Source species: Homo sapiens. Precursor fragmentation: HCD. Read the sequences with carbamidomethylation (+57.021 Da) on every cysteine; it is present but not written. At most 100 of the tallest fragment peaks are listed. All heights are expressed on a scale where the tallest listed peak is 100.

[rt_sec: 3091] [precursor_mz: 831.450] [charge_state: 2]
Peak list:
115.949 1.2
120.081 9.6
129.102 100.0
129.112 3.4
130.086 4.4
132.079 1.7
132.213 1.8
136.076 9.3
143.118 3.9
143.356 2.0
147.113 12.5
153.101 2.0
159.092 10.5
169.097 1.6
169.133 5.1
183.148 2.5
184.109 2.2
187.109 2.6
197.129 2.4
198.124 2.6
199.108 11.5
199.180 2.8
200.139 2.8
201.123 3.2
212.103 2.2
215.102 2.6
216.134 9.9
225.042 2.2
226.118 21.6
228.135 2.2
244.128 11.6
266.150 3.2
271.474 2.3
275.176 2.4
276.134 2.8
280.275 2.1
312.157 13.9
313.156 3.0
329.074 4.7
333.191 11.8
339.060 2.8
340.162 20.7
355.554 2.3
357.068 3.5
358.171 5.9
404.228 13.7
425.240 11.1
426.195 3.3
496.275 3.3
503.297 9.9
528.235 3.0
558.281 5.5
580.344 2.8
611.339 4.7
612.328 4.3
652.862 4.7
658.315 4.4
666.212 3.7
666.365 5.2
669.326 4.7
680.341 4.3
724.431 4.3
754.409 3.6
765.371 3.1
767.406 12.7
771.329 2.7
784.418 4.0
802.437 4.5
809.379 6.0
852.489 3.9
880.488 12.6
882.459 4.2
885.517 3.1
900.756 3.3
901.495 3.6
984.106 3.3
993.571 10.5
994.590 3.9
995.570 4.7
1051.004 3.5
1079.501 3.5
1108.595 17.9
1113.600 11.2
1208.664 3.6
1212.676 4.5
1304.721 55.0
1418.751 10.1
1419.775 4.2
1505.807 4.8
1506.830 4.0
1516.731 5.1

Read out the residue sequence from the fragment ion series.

Converting the precursor at m/z 831.450 (2+) to neutral mass gives 1660.885 Da.

y ions read from the C-terminal end; the starting point is water plus a proton (19.018):
y1 147.113: +128.095 = K
y2 333.191: +186.078 = W
y3 404.228: +71.037 = A
y4 503.297: +99.069 = V
y5 666.365: +163.068 = Y
y6 767.406: +101.041 = T
y7 880.488: +113.082 = L/I
y8 993.571: +113.083 = L/I
y9 1108.595: +115.024 = D
y11 1304.721: +196.126 = a gap, perhaps P + V
y12 1418.751: +114.030 = N
The gap from the last y ion to the whole peptide (MH+) is 243.14, which corresponds to a gap, perhaps D + K, or R + S

b-ion ladder, read starting at the N-terminus, from a single proton (1.007):
b2 244.128: +243.121 = a gap, perhaps D + K, or G + W, or R + S
b3 358.171: +114.043 = N
b(n) 669.326: +311.155 = a gap (residues unknown)

Sequence with mass gaps: [243.121]N[196.126]DLLTYVAWK. Any L could be I.

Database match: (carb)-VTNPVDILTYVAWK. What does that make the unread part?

(carb)-VT weighs 243.122, for the gap of 243.121.
PV weighs 196.121, for the gap of 196.126.
The peptide's calculated mass is 1660.882 Da.

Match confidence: 99%
Fragment matches: y1-H2O 129.102, y1-NH3 130.086, immonium Y 136.076, y1 147.113, immonium W 159.092, internal PV-CO 169.133, internal NP-CO 184.109, internal VD-CO 187.109, internal PV 197.129, internal NP 212.103, internal VD 215.102, a2 216.134, b2-H2O 226.118, b2 244.128, y2 333.191, b3-H2O 340.162, b3 358.171, y3 404.228, internal PVDI 425.240, internal NPVD 426.195, y4 503.297, y11++ 652.862, y5 666.365, b6 669.326, b7-NH3 765.371, y6 767.406, y7 880.488, y8 993.571, y9 1108.595, y11 1304.721, y12 1418.751